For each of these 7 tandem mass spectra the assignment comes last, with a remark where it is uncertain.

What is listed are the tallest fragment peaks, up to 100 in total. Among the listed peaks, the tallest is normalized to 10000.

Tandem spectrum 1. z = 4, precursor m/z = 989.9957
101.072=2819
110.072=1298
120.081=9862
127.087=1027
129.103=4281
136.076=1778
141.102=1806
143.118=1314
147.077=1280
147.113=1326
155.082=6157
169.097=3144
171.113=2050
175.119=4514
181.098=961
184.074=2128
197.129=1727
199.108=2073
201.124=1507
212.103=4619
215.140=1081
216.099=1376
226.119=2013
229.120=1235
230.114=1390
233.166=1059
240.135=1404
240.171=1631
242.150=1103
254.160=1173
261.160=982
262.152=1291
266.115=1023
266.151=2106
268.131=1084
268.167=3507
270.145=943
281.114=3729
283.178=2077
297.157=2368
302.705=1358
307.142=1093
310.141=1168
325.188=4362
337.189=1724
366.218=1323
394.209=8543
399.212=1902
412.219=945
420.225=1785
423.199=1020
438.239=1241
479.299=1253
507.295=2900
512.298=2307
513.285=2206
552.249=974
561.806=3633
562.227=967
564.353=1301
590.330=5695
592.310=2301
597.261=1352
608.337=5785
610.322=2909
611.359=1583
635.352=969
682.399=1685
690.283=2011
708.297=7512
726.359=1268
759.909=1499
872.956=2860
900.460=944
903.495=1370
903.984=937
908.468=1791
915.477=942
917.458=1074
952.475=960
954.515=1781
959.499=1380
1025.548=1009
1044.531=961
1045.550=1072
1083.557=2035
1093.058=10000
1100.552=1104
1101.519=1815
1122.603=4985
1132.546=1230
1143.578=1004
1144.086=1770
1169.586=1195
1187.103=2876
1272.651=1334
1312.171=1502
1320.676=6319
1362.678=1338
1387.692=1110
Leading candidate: TPS(ph)TLQPPAQLTPGLSTPGNTAPERPTSGLGLESFAQR picked at isotope +2
Match probability: 0.45
Runners-up: TPST(ph)LQPPAQLTPGLSTPGNTAPERPTSGLGLESFAQR picked at isotope +2 (0.25); T(ph)PSTLQPPAQLTPGLSTPGNTAPERPTSGLGLESFAQR picked at isotope +2 (0.20)
Fragment annotation, taking the likeliest candidate: y1 at 175.12, y14 2+ at 759.91, y16 2+ at 872.96, y17 2+ at 908.47, y20 2+ at 1044.53, y21 2+ at 1093.06, y22 2+ at 1143.58, y23 2+ at 1187.10, y26 2+ at 1320.68, b2 at 199.11, b6 at 708.30, y26-NH3 2+ at 1312.17, b2-H2O at 181.10, b3-H3PO4 at 268.13, b5-H2O at 562.23, b6-H3PO4 at 610.32, b6-H2O at 690.28, b27-NH3 2+ at 1387.69, a2 at 171.11, PPA internal at 266.15, PGL internal at 268.17, TAP internal at 270.15, PAQ internal at 297.16, QPPA internal at 394.21, PPAQL internal at 507.30, Imm-Q at 101.07, Imm-F at 120.08, y22 2+ M+1 at 1144.09

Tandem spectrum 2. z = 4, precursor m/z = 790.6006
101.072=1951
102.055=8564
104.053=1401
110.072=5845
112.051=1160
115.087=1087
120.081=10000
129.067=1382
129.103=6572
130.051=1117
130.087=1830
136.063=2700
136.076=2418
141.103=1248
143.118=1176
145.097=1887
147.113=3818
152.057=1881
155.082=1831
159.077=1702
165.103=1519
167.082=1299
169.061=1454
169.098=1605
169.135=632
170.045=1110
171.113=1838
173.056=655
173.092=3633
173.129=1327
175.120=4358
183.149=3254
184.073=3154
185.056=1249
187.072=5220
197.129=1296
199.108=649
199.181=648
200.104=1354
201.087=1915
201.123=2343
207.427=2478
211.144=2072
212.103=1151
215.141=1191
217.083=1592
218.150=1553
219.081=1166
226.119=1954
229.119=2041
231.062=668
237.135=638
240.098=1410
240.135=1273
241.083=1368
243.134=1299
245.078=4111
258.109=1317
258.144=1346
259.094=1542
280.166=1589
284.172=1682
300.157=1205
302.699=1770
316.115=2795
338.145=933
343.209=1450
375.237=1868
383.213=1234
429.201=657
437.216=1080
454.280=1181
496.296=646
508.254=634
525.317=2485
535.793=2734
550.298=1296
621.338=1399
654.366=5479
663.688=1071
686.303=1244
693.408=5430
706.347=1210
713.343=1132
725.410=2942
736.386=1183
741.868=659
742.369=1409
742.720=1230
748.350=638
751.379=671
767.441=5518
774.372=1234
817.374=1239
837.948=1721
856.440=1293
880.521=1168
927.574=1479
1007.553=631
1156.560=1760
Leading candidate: LDEAQELADEAESLAM(ox)ATPNKS(ph)EEDLSR picked at isotope +1
Match probability: 0.35
Runners-up: LDEAQELADEAES(ph)LAM(ox)ATPNKSEEDLSR picked at isotope +1 (0.05)
Fragment annotation, taking the likeliest candidate: y1 at 175.12, y3 at 375.24, y6 at 748.35, b2 at 229.12, b4 at 429.20, b6 at 686.30, y7-H3PO4 at 817.37, y10-H3PO4 at 1156.56, a2 at 201.12, Imm-Q at 101.07, Imm-E at 102.06, Imm-M at 104.05

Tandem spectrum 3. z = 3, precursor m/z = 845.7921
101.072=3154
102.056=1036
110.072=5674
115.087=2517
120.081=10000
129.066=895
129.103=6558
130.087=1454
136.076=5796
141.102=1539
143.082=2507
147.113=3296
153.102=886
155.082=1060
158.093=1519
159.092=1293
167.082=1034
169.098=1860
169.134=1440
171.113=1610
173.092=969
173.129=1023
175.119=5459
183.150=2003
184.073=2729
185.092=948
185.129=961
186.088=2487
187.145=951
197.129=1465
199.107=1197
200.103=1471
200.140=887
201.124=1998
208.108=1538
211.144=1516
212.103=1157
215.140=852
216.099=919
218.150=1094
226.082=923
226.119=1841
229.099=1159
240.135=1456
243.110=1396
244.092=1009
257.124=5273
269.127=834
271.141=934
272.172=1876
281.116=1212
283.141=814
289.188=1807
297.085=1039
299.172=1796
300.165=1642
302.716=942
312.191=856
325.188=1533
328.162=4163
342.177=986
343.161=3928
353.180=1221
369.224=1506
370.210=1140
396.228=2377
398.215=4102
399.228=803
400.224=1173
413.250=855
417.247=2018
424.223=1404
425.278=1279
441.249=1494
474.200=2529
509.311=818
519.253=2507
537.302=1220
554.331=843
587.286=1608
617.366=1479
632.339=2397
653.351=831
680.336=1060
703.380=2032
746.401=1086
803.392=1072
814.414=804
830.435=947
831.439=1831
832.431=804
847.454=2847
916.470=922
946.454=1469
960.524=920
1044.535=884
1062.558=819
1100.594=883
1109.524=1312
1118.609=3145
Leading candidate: none found

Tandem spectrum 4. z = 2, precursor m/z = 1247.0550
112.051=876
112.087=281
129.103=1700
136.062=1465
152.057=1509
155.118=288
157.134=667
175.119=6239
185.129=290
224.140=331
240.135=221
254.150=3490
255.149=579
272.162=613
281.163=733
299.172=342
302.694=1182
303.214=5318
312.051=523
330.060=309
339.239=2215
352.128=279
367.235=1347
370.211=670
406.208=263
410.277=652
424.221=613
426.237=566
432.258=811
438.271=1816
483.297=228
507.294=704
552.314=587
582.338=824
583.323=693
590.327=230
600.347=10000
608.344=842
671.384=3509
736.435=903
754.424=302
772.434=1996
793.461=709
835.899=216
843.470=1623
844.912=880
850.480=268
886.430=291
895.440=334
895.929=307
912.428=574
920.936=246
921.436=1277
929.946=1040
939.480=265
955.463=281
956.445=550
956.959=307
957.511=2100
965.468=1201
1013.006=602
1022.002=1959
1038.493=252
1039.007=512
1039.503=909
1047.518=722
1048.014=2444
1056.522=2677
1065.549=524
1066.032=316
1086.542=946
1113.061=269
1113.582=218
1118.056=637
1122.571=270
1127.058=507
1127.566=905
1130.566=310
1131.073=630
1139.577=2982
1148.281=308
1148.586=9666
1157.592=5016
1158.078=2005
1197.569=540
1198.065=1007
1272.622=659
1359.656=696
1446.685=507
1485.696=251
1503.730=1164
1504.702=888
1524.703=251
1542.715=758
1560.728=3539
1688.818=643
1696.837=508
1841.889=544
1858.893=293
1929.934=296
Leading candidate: ALS(ph)LAS(ph)TKGGSSDAENATAPAEKR picked at isotope +1
Match probability: 0.85
Runners-up: ALS(ph)LAST(ph)KGGSSDAENATAPAEKR picked at isotope +1 (0.15)
Residues whose order the peaks leave open: A1-L2, L4-S6, A14-E15, P20-A21
Fragment annotation, taking the likeliest candidate: y1 at 175.12, y2 at 303.21, y3 at 432.26, y5 at 600.35, y6 at 671.38, y7 at 772.43, y8 at 843.47, y9 at 957.51, y11 at 1157.59, y12 at 1272.62, y13 at 1359.66, y14 at 1446.69, y16 at 1560.73, y17 at 1688.82, y17 2+ at 844.91, y18 2+ at 895.44, b2 at 185.13, b3 at 352.13, y5-H2O at 582.34, y5-NH3 at 583.32, y7-H2O at 754.42, y11-H2O at 1139.58, y15-H2O at 1485.70, y16-H2O at 1542.72, y18-H2O 2+ at 886.43, y19-H3PO4 at 1858.89, y19-H3PO4 2+ at 929.95, y20-H3PO4 at 1929.93, y20-H3PO4 2+ at 965.47, y21-H3PO4 2+ at 1022.00, b3-H3PO4 at 254.15, b4-H3PO4 at 367.24, b5-H3PO4 at 438.27, a2 at 157.13, prec-H3PO4 2+ at 1197.57, APA internal at 240.14, PAEK internal at 426.24, Imm-R-NH3 at 112.09, prec-H3PO4 2+ M+1 at 1198.07

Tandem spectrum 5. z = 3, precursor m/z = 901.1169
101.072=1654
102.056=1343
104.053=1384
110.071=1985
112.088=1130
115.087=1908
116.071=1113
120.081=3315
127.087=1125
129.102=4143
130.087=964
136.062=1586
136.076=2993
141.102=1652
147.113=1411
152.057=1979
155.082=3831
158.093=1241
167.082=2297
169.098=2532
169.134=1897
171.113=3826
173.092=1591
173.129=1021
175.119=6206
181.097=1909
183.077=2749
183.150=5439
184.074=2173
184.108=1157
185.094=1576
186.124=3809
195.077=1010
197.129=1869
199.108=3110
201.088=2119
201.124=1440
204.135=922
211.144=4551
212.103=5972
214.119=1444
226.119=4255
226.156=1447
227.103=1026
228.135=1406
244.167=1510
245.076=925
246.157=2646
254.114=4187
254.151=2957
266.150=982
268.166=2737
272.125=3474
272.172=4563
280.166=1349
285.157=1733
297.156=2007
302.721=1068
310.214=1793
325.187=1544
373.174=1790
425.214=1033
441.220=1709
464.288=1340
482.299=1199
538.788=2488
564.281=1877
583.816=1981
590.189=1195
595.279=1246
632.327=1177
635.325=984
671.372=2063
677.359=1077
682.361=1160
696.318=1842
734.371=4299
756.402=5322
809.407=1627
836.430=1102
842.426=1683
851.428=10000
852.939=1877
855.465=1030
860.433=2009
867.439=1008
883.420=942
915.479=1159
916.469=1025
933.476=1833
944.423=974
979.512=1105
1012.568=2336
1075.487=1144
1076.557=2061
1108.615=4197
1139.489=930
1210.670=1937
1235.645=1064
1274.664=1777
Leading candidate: LNGINS(ph)PPASPNLAPTPGLLTSDM(ox)VK picked at isotope +1
Match probability: 0.85
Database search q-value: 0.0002; Residues whose order the peaks leave open: L1-N2, I4-A9, S10-A14, P15-T16, G18-L19, S22-V25
Fragment annotation: y1 at 147.11, y5 at 595.28, y6 at 696.32, y7 at 809.41, y9 at 979.51, y10 at 1076.56, y10 2+ at 538.79, y12 at 1274.66, b2 at 228.14, b3 at 285.16, b9 at 944.42, y1-H2O at 129.10, y1-NH3 at 130.09, y6-CH4SO at 632.33, y10-CH4SO at 1012.57, y12-CH4SO at 1210.67, b10-H3PO4 at 933.48, Imm-M at 104.05

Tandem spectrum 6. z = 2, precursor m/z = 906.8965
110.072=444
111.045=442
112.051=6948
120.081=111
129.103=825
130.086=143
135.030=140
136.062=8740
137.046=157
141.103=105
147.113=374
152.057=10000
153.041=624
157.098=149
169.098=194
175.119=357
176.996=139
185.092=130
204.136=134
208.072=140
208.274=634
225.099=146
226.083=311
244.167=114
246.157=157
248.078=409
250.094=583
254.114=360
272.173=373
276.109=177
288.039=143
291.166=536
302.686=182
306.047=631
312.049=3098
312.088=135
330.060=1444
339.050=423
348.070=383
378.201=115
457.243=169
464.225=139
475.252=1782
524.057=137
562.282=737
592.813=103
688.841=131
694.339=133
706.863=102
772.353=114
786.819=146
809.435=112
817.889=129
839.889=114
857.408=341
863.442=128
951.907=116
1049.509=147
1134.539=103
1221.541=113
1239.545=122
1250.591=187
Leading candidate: LGSS(ph)HSNADSTLSPSSGK picked at isotope +1
Match probability: 0.55
Runners-up: LGS(ph)SHSNADSTLSPSSGK picked at isotope +1 (0.35)
Fragment annotation, taking the likeliest candidate: y1 at 147.11, y2 at 204.14, y3 at 291.17, y4 at 378.20, y5 at 475.25, y6 at 562.28, y9 at 863.44, y11 at 1049.51, y13 at 1250.59, y14 2+ at 694.34, y1-H2O at 129.10, y1-NH3 at 130.09, y5-H2O at 457.24, y16-H3PO4 2+ at 772.35, b5-H3PO4 at 464.23, b13-H3PO4 at 1239.55, prec-H3PO4 2+ at 857.41, Imm-H at 110.07

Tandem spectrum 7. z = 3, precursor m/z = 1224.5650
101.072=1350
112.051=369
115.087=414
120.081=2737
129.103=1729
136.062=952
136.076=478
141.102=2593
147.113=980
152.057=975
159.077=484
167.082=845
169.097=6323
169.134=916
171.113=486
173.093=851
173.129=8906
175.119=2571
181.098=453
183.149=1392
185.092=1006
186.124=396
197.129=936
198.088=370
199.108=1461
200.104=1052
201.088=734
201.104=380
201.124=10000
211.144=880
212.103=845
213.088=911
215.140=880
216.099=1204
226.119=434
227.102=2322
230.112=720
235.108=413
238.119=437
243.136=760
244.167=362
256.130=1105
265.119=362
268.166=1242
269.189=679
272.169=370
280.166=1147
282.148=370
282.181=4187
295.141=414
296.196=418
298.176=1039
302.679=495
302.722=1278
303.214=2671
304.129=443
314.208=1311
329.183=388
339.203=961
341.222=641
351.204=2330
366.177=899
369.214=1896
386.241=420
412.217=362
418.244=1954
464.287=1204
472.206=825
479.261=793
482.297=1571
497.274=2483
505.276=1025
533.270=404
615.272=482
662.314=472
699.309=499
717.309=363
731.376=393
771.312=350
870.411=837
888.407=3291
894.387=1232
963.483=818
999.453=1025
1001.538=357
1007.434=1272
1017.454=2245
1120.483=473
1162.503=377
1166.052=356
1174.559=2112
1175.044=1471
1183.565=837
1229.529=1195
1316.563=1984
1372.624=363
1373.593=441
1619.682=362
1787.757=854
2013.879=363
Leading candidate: SLLPALSQPVAATT(ph)PEPEPASTDSPDEPEEDDRK picked at isotope +2
Match probability: 0.50
Runners-up: SLLPALS(ph)QPVAATTPEPEPASTDSPDEPEEDDRK picked at isotope +2 (0.25); SLLPALSQPVAAT(ph)TPEPEPASTDSPDEPEEDDRK picked at isotope +2 (0.15)
Fragment annotation, taking the likeliest candidate: y1 at 147.11, y2 at 303.21, y3 at 418.24, y4 at 533.27, y5 at 662.31, y7 at 888.41, y8 at 1017.45, y10 at 1229.53, y10 2+ at 615.27, y11 at 1316.56, y14 at 1619.68, y16 at 1787.76, y16 2+ at 894.39, y18 at 2013.88, y18 2+ at 1007.43, y20 2+ at 1120.48, b2 at 201.12, b3 at 314.21, b5 at 482.30, y1-H2O at 129.10, y7-H2O at 870.41, y8-H2O at 999.45, y25-NH3 2+ at 1373.59, b3-H2O at 296.20, b5-H2O at 464.29, a2 at 173.13, PAS-H2O internal at 238.12, PAS internal at 256.13, PVA internal at 268.17, LPA internal at 282.18, LSQ internal at 329.18, PVAA internal at 339.20, PALS internal at 369.21, PASTD internal at 472.21, PALSQ internal at 497.27, Imm-Q at 101.07

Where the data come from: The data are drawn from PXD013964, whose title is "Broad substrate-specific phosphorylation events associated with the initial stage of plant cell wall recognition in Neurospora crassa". The sample was obtained from Neurospora crassa. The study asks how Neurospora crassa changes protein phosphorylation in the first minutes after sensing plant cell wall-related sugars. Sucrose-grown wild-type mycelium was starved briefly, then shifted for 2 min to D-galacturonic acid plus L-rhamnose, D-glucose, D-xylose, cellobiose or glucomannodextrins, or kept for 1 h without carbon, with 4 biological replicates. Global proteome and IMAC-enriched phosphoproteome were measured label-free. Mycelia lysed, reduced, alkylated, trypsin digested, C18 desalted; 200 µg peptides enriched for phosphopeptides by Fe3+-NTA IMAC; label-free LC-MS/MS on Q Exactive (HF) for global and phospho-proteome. Proteins were subjected to digestion with trypsin.